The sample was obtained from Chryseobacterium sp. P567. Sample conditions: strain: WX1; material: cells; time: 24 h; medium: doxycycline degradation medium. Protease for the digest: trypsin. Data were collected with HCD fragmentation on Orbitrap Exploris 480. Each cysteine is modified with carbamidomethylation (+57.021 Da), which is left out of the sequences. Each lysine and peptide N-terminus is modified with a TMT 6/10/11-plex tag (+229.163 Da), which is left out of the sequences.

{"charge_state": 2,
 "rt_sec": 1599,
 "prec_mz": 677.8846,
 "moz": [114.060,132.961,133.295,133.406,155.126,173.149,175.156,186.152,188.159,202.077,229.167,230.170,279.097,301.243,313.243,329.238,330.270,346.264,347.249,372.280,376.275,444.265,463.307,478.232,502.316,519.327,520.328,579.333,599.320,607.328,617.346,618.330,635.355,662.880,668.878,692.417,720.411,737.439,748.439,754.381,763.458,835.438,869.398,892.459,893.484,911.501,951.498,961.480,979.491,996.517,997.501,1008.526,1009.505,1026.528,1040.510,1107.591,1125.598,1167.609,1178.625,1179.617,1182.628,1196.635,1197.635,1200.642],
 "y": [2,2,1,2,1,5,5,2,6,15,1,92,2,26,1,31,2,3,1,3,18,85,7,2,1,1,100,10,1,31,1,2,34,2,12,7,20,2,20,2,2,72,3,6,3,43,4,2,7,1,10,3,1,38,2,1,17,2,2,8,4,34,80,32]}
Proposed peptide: VDYIDGSK (secure, 99%)
Mods: only the fixed ones; Chemical formula: C55[13C]8H101N11[15N]2O19; Theoretical neutral mass: 1353.7546 Da; Precursor mass error: +0.1 ppm; Share of listed intensity explained: 72%; Bonds covered: 7 of 7; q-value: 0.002; Precursor neutral mass: 1353.755 Da; Order not shown by the fragments: none
Marked peaks: 230.170: cleaved tag | 279.097: internal-DY | 301.243: a1 | 329.238: b1 | 376.275: y1 | 444.265: b2 | 463.307: y2 | 502.316: y3-H2O | 520.328: y3 | 579.333: a3 | 607.328: b3 | 617.346: y4-H2O | 618.330: y4-NH3 | 635.355: y4 | 668.878: precursor-H2O++ | 692.417: a4 | 720.411: b4 | 748.439: y5 | 835.438: b5 | 892.459: b6 | 893.484: y6-H2O | 911.501: y6 | 951.498: a7 | 961.480: b7-H2O | 979.491: b7 | 1008.526: y7-H2O | 1009.505: y7-NH3 | 1026.528: y7